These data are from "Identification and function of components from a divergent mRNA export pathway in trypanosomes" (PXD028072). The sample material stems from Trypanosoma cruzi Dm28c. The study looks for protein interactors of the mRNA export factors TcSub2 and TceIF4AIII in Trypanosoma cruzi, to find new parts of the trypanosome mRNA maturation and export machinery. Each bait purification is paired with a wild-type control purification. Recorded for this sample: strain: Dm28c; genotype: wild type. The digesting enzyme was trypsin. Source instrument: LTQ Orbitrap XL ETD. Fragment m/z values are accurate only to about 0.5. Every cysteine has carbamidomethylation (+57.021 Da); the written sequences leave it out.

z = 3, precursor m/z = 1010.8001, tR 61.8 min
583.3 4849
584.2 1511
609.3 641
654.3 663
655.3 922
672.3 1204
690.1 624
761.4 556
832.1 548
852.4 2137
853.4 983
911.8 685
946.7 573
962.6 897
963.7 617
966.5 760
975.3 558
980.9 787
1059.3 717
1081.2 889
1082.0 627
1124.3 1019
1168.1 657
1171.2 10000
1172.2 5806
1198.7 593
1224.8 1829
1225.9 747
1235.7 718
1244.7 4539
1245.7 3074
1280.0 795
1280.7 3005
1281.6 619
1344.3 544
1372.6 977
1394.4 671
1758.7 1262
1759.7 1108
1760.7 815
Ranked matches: {"AGTGGQAFPQCVFDHWQQYPGDPLEPK": 0.90}
Modifications: only the fixed ones
Elemental formula: C137H192N36O41S
Precursor error: +0.6 ppm
Explained intensity: 53%
Bonds covered: 8 of 26
Order not shown by the fragments: A1-G4, P9-Y19, P20-D22, P23-E25, P26-K27
Marked peaks:
| m/z | ion |
|---|---|
| 583.3 | y5 |
| 852.4 | y8 |
| 1171.2 | y19(2+) |
| 1244.7 | y20(2+) |
| 1280.0 | y21(2+) |
| 1344.3 | y22(2+) |
| 1372.6 | y23(2+) |
| 690.1 | b8 |
| 1224.8 | b22(2+) |
| 1394.4 | b25(2+) |
| 1235.7 | y20-H2O(2+) |
| 672.3 | b8-H2O |
| 1081.2 | b19-H2O(2+) |
| 584.2 | y5 M+1 |
| 853.4 | y8 M+1 |